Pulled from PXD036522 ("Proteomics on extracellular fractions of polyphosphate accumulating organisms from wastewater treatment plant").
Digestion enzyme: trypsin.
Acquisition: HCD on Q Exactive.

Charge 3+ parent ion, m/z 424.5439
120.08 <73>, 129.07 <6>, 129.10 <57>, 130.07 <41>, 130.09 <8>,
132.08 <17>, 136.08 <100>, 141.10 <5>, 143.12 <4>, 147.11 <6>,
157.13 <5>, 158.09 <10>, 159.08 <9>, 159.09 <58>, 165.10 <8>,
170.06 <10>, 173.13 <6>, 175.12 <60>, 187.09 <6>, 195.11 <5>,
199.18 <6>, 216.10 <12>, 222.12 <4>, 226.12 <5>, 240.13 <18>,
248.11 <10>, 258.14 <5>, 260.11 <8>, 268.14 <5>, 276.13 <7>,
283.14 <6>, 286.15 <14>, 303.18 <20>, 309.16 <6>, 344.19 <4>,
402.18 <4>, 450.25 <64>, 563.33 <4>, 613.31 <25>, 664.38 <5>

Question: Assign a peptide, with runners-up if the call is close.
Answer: EKSQWYFQR, 0.98

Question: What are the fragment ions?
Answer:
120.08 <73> [immonium F], 129.07 <6> [?], 129.10 <57> [?], 130.07 <41> [?], 130.09 <8> [?],
132.08 <17> [?], 136.08 <100> [immonium Y], 141.10 <5> [?], 143.12 <4> [?], 147.11 <6> [?],
157.13 <5> [?], 158.09 <10> [y1-NH3], 159.08 <9> [?], 159.09 <58> [immonium W], 165.10 <8> [?],
170.06 <10> [?], 173.13 <6> [?], 175.12 <60> [y1], 187.09 <6> [?], 195.11 <5> [?],
199.18 <6> [?], 216.10 <12> [internal SQ], 222.12 <4> [?], 226.12 <5> [?], 240.13 <18> [b2-H2O],
248.11 <10> [?], 258.14 <5> [b2], 260.11 <8> [?], 268.14 <5> [?], 276.13 <7> [internal FQ],
283.14 <6> [?], 286.15 <14> [y2-NH3], 303.18 <20> [y2], 309.16 <6> [?], 344.19 <4> [internal KSQ],
402.18 <4> [internal SQW], 450.25 <64> [y3], 563.33 <4> [?], 613.31 <25> [y4], 664.38 <5> [?]

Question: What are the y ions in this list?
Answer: y1, y2, y3 and y4.

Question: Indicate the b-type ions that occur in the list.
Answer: b2.

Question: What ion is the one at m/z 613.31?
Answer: For m/z 613.31, the assignment is y4: the last 4 residues (YFQR), charge 1+.